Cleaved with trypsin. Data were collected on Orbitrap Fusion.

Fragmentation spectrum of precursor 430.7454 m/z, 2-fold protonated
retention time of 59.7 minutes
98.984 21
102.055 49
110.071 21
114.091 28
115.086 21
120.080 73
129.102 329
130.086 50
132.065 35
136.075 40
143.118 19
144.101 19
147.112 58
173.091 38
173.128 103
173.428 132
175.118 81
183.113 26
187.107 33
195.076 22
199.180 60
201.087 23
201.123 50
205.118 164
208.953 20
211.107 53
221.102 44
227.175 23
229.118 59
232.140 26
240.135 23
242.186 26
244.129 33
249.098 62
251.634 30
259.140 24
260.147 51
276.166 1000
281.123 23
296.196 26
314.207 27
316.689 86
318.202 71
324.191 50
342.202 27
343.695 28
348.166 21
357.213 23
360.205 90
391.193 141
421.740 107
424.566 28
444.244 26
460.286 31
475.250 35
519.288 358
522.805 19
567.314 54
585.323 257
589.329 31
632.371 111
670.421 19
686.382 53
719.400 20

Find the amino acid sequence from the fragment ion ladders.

Neutral mass 859.476 Da (precursor m/z 430.7454, 2+).

For the y series, read from the C-terminus and start from water plus a proton (19.018):
y1 175.118: +156.100 = R
y2 276.166: +101.048 = T
y3 391.193: +115.027 = D
y4 519.288: +128.095 = K
y5 632.371: +113.083 = L/I
y6 719.400: +87.029 = S
From the last y ion up to MH+: 141.08 = L/I with the terminal +27.99

Stepping through the b ions from the N-terminus, beginning from a proton (1.007):
b2 229.118: +228.111 = maybe D + L/I, or E + V, or M + P; order not shown
b3 342.202: +113.084 = L/I
b5 585.323: +243.121 = maybe D + K, or R + S; order not shown
Step from the final b ion to the whole peptide (MH+ - H2O): 257.15 = maybe E + K, or R + T; order not shown

It matches [Formyl]-ISIKDTR, which is 859.476 Da by calculation. The masses do not tell L from I, so that choice is not read from the ladders.

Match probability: 90%
Fragment assignments:
114.091	a1
175.118	y1
201.123	a2
211.107	b2-H2O
229.118	b2
242.186	int IK
244.129	int KD
251.634	y4-NH3²⁺
259.140	y2-NH3
260.147	y4²⁺
276.166	y2
314.207	a3
316.689	y5²⁺
324.191	b3-H2O
342.202	b3
357.213	int IKD
360.205	y6²⁺
391.193	y3
421.740	precursor-H2O²⁺
444.244	int SIKD
519.288	y4
567.314	b5-H2O
585.323	b5
632.371	y5
719.400	y6